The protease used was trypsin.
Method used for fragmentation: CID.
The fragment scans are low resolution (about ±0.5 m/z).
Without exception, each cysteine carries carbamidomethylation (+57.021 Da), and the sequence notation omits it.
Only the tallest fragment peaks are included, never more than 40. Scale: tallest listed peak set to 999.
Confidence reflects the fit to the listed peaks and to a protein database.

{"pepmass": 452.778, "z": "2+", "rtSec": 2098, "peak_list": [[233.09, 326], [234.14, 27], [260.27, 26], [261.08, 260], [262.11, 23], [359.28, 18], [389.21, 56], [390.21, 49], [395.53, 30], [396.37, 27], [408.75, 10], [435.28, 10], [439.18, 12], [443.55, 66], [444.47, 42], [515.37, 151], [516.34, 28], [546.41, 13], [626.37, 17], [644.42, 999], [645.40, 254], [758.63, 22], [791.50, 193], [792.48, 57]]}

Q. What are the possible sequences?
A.
1. IFEGVVIK	99%

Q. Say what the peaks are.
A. y2 (260.27); y3 (359.28); y5 (515.37); y6 (644.42); y7 (791.50); b2 (261.08); b3 (390.21); b5 (546.41); b6 (645.40); b7 (758.63); y6-H2O (626.37); a2 (233.09); y5 iso1 (516.34); y7 iso1 (792.48)

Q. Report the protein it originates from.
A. Large ribosomal subunit protein bL19 (rplS, O31742), residues 42 to 49.

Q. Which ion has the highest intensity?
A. At m/z 644.42 the ion is y6, which denotes the last 6 residues (EGVVIK), charge 1+.

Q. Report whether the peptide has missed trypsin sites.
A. None were missed.

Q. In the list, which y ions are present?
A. y2, y3, y5, y6 and y7.